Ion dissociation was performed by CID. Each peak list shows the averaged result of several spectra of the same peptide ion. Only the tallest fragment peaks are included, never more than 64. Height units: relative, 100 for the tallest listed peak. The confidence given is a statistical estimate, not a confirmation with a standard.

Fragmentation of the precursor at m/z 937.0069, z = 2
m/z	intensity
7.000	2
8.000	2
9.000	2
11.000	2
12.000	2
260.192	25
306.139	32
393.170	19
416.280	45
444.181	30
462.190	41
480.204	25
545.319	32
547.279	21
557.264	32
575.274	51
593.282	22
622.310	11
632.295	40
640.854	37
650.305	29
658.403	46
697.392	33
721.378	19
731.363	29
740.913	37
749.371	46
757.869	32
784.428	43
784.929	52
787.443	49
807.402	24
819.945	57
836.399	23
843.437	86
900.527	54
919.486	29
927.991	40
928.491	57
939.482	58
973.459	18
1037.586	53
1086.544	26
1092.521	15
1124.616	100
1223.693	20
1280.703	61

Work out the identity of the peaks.
260.192: y_2 +IK | 416.280: y_4 +GV | 545.319: y_5 +E | 658.403: y_6 +L | 787.443: y_7 +E | 900.527: y_8 +L | 1037.586: y_9 +H | 1124.616: y_10 +S | 1223.693: y_11 +V | 1280.703: y_12 +G | 640.854: y_12²⁺ | 697.392: y_13²⁺ +L | 740.913: y_14²⁺ +S | 784.428: y_15²⁺ +S | 819.945: y_16²⁺ +A | 306.139: b_3 +SFA | 393.170: b_4 +S | 480.204: b_5 +S | 593.282: b_6 +L | 650.305: b_7 +G | 749.371: b_8 +V | 836.399: b_9 +S | 973.459: b_10 +H | 1086.544: b_11 +L | 757.869: b_15²⁺ | 807.402: b_16²⁺ +V | 462.190: b_5-H2O | 575.274: b_6-H2O | 632.295: b_7-H2O | 731.363: b_8-H2O | 622.310: a_7 | 721.378: a_8 | 927.991: parent-H2O²⁺ | 928.491: parent-NH3²⁺ | 784.929: y_15²⁺+i

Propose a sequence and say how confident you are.
SFASSLGVSHLELEGVIK (confidence 0.99)

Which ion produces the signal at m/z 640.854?
Ion y_12²⁺ is the peak at m/z 640.854: the last 12 residues (GVSHLELEGVIK), charge 2+.

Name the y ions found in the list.
y2, y4, y5, y6, y7, y8, y9, y10, y11, y12, y13, y14, y15 and y16.